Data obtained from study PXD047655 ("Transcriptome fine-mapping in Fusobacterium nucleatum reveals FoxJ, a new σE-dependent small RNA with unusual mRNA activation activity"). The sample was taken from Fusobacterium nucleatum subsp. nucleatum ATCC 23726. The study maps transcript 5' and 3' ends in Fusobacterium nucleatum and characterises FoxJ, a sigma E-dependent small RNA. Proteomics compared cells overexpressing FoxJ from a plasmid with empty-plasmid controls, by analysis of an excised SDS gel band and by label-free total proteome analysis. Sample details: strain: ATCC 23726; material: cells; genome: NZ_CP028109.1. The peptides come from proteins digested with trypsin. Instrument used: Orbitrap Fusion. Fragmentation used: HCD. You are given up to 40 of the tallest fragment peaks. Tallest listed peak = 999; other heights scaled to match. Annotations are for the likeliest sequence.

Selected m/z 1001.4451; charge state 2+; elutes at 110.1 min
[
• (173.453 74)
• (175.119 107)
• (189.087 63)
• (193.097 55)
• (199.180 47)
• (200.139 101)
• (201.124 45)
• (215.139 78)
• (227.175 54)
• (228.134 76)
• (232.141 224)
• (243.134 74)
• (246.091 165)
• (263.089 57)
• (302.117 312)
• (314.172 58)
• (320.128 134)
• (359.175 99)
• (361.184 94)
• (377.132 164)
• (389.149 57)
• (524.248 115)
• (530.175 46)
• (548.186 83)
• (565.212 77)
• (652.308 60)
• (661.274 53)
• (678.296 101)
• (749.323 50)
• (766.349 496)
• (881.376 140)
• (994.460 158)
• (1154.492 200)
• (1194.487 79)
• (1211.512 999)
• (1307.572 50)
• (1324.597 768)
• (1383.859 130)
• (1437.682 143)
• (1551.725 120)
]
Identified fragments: y1 at 175.119; b2 at 189.087; int. IL-CO at 199.180; int. NI-CO at 200.139; int. IL at 227.175; int. NI at 228.134; y2 at 232.141; int. MN at 246.091; int. MM at 263.089; b3-H2O at 302.117; b3 at 320.128; int. MNI at 359.175; y3 at 361.184; int. MMN at 377.132; int. C[Carbamidomethyl]LD at 389.149; y4 at 524.248; b5-NH3 at 548.186; b5 at 565.212; y5 at 652.308; b6-NH3 at 661.274; b6 at 678.296; y6-NH3 at 749.323; y6 at 766.349; y7 at 881.376; y8 at 994.460; y9 at 1154.492; y10-NH3 at 1194.487; y10 at 1211.512; y11-NH3 at 1307.572; y11 at 1324.597; y12 at 1437.682; y13 at 1551.725
Leading candidate: STMMNILGC[Carbamidomethyl]LDNQYEGR, 0.99
Mods: carbamidomethylation on C9
Formula: C81H132N24O29S3
Calculated monoisotopic mass: 2000.8754 Da
Bond coverage: 15 of 16
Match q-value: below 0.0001
Organism: Fusobacterium nucleatum
Precursor neutral mass: 2000.876 Da
Order not shown by the fragments: S1-T2